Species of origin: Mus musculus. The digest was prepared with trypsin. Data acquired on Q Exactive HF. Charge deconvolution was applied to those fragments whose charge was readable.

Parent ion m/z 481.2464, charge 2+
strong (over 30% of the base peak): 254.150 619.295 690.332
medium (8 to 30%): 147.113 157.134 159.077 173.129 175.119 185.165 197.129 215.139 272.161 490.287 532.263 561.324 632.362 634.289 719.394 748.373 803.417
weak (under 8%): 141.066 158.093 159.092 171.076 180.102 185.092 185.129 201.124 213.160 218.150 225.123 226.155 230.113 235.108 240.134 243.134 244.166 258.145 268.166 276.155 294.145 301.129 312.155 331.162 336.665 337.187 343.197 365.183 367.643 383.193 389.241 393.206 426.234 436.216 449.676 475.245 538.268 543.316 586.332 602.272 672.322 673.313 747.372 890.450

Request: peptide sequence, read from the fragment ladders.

Given a precursor m/z of 481.2464 and a charge of 2+, the neutral mass equals 960.478 Da.

With water plus a proton (19.018) as the starting point, the y ladder from the C-terminus reads:
y1 175.119: +156.101 = R
y3 475.245: +300.126 = a gap that fits H + Y, or N + W (order open)
y4 532.263: +57.018 = G
y5 619.295: +87.032 = S
y6 690.332: +71.037 = A
y7 803.417: +113.085 = L/I
y8 890.450: +87.033 = S
Interval from the last y ion to the full peptide (MH+): 71.04 = A

The b series goes from the N-terminus, and its starting value is a proton (1.007):
b2 159.077: +158.070 = a gap that fits A + S, or G + T (order open)
b3 272.161: +113.084 = L/I
b4 343.197: +71.036 = A

Sequence with mass gaps: ASLASG<gap 300.126>R. L stands for leucine or isoleucine, which have the same mass.

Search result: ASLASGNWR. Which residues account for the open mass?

The gap of 300.126 is NW, calculated 300.122.
Peptide mass: 960.478 Da (calculated).

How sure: high
Peak assignments: {"690.332": "y6", "619.295": "y5", "254.150": "b3-H2O", "803.417": "y7", "532.263": "y4", "159.077": "b2", "173.129": "int SL-CO", "175.119": "y1", "272.161": "b3", "157.134": "int LA-CO", "185.129": "int LA", "201.124": "int SL", "672.322": "y6-H2O", "393.206": "y7-H2O(2+)", "244.166": "a3", "890.450": "y8", "141.066": "b2-H2O", "475.245": "y3", "159.092": "immonium W", "336.665": "y6-H2O(2+)", "343.197": "b4", "301.129": "int NW", "158.093": "y1-NH3", "602.272": "y5-NH3"}